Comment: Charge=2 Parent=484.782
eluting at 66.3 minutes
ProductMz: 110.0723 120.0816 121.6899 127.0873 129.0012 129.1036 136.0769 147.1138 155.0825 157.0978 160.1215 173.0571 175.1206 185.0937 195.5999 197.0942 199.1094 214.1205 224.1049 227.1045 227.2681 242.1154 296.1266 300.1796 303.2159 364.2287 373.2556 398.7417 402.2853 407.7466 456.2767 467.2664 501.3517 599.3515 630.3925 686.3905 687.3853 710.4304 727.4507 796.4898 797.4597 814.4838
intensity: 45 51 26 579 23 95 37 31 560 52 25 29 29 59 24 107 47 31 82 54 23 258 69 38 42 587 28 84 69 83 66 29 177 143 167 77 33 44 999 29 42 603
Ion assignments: 127.0873 = a2; 129.1036 = y1-H2O; 147.1138 = y1; 155.0825 = b2; 157.0978 = internal PS-CO; 185.0937 = internal PS; 199.1094 = internal PE-CO; 214.1205 = a3; 224.1049 = b3-H2O; 227.1045 = internal PE; 242.1154 = b3; 303.2159 = y2; 364.2287 = y6(2+); 398.7417 = y7-H2O(2+); 402.2853 = y3; 407.7466 = y7(2+); 456.2767 = y8(2+); 501.3517 = y4; 630.3925 = y5; 710.4304 = y6-NH3; 727.4507 = y6; 797.4597 = y7-NH3; 814.4838 = y7
Call: GPSPEVVRK
Est. probability: 0.99
Other candidates: none close
Theoretical neutral mass: 967.5451 Da; Explained intensity: 85%; Protein match: Pyruvate carboxylase, mitochondrial (PC, P11498); Location: 140-148; Neutral mass: 967.549 Da; Cleavage: one end was not made by the enzyme

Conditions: Species of origin: Homo sapiens. Sample details: material: RNA pull-down eluate; treatment: bait: biotinylated antisense HILPS RNA (control). Digestion of the proteins employed trypsin. Acquisition: HCD on Q Exactive.